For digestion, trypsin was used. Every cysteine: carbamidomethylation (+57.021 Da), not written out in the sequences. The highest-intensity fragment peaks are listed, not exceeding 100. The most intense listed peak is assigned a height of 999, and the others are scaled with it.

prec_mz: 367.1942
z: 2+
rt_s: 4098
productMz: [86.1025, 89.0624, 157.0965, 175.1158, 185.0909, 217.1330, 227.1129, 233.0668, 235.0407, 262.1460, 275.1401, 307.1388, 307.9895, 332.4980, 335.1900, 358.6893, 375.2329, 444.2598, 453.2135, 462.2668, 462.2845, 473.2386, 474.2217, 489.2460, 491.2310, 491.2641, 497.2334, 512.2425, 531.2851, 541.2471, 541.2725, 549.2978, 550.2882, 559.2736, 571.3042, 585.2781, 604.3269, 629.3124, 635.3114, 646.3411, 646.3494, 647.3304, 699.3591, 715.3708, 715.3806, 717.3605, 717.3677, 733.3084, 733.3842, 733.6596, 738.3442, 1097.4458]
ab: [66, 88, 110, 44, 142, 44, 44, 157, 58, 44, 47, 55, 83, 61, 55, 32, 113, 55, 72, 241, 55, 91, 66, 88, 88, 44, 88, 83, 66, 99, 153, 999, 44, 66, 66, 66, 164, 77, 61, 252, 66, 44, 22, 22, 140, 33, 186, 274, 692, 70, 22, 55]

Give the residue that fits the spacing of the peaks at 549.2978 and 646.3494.
Observed 97.0516, residue mass 97.0528, matched to proline (P).

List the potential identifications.
SPSSISR - 99%

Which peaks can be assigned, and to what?
549.2978,y_5
733.3842,parent
462.2668,y_4
185.0909,b_2
375.2329,y_3
157.0965,a_2
531.2851,y_5-H2O
559.2736,b_6
646.3494,y_6
444.2598,y_4-H2O
175.1158,y_1
262.1460,y_2

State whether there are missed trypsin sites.
None present.